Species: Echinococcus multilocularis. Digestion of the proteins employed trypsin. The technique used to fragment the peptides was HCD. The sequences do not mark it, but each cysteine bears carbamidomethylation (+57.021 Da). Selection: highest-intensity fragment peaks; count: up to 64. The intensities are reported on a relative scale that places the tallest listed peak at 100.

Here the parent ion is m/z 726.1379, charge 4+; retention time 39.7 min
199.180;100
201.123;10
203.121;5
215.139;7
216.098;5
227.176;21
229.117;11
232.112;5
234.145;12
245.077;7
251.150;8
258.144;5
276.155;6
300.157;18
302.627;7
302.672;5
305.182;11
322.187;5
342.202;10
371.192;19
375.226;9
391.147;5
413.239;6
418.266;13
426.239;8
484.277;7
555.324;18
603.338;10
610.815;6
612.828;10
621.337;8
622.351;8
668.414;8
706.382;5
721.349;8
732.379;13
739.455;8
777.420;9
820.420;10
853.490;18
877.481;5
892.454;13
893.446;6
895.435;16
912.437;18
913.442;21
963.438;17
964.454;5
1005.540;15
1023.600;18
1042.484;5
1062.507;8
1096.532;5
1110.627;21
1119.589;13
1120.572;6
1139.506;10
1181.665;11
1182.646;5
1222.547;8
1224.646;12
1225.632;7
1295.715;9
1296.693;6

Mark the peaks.
* 234.145 = y2
* 305.182 = y3
* 418.266 = y4
* 555.324 = y5
* 668.414 = y6
* 739.455 = y7
* 853.490 = y8
* 1023.600 = y10
* 1110.627 = y11
* 1181.665 = y12
* 1295.715 = y13
* 892.454 = y17 2+
* 1096.532 = y21 2+
* 227.176 = b2
* 342.202 = b3
* 413.239 = b4
* 201.123 = y4-NH3 2+
* 199.180 = a2
* 216.098 = int(NT)
* 229.117 = int(ID)
* 251.150 = int(IH)
* 258.144 = int(SGL)
* 300.157 = int(IDA)
* 322.187 = int(AIH)
* 371.192 = int(DAIA)

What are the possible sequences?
{"LIDAIAIHGVDLNTCNASGLNALHLASK": "99%"}
Likely interfering peptide: TGPAVLTIESADEYEDIVEK/3 at m/z 727.03, with y2 276.155, y3 375.226, y5 603.338, y6 732.379, y7 895.435, y9 1139.506